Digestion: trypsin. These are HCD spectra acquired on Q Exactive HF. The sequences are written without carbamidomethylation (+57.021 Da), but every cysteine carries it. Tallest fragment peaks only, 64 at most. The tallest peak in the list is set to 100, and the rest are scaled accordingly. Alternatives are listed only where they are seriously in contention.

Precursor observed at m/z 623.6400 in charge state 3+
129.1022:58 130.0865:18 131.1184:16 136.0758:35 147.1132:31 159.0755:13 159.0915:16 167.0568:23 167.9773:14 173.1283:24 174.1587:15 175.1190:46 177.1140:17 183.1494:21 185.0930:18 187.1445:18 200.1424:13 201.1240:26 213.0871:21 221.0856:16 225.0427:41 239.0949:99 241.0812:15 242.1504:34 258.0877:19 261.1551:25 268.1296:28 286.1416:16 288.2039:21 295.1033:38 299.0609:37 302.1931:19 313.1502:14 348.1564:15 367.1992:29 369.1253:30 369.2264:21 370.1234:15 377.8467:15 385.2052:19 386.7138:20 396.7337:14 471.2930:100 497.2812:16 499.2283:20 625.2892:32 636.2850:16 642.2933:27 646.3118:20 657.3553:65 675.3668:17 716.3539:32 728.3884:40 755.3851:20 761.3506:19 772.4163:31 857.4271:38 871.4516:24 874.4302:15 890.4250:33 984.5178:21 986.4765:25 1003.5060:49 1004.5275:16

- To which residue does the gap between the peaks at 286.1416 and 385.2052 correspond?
  Observed 99.0636, residue mass 99.0684, matched to valine (V).

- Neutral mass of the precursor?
  Taking the proton mass 1.00728 off the m/z and then multiplying by 3 gives 1867.898 Da.

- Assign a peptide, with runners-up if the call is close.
  SPTVPCLQEEAGEPLGGK (99%)

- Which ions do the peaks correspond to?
    471.29 y_5
  657.36 y_7
  129.10 y_1-H2O
  728.39 y_8
  857.43 y_9
  147.11 y_1
  367.20 b_4-H2O
  268.13 b_3-H2O
  642.29 b_6
  261.16 y_3
  986.48 y_10
  755.39 b_7
  385.21 b_4
  130.09 y_1-NH3
  185.09 b_2
  286.14 b_3

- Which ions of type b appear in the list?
  b2, b3, b4, b6 and b7.

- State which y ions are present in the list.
  y1, y3, y5, y7, y8, y9 and y10.